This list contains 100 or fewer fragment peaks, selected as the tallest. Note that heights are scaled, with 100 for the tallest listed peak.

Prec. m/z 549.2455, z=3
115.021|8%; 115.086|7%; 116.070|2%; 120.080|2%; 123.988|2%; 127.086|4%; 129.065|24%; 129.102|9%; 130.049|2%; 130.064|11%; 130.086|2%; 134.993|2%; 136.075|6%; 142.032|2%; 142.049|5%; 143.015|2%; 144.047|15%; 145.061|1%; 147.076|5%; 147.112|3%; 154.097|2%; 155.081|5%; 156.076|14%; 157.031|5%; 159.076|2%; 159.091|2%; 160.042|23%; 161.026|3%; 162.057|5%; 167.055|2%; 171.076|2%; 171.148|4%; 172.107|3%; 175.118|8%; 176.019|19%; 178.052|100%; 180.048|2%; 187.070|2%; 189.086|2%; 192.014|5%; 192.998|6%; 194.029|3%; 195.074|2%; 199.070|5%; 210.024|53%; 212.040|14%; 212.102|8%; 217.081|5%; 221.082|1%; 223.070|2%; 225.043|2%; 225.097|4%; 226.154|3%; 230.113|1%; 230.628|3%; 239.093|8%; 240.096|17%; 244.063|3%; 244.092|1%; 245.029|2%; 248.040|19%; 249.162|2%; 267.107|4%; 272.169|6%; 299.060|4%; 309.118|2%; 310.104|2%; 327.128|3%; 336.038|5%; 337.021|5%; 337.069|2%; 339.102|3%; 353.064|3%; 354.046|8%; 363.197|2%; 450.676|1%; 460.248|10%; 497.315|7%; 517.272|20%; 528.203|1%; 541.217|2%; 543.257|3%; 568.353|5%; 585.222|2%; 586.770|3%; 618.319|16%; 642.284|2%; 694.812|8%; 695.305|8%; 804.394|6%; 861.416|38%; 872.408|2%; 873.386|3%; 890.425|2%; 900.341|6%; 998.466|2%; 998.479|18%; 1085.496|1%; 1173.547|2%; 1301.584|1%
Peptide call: EQSESSHGWTGPSTR
Estimated confidence: firm
Monoisotopic mass: 1644.7128 Da | Error: +1.1 ppm | Intensity explained: 23% | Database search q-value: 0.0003 | From protein: Filaggrin (FLG, P20930) | Termini: one end was not made by the enzyme | Residues the ladder does not order: E1-Q2, S13-T14
Assigned peaks: imm. W at 159.091; y1 at 175.118; a2 at 230.113; y4(2+) at 230.628; b2-18 at 240.096; b3-18 at 327.128; y3 at 363.197; y4 at 460.248; y5 at 517.272; y10(2+) at 543.257; b11-17(2+) at 585.222; y11(2+) at 586.770; y6 at 618.319; y12-18(2+) at 642.284; y13(2+) at 694.812; y7 at 804.394; y8 at 861.416; y9 at 998.479; y10 at 1085.496; y12 at 1301.584

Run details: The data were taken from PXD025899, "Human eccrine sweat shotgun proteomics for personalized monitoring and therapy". The origin of the sample is Homo sapiens. Sample conditions: material: eccrine sweat; clinical group: healthy. Proteolysis: trypsin. The instrument was Q Exactive Plus. Fragment m/z values are singly charged equivalents where a charge could be assigned, and as recorded otherwise.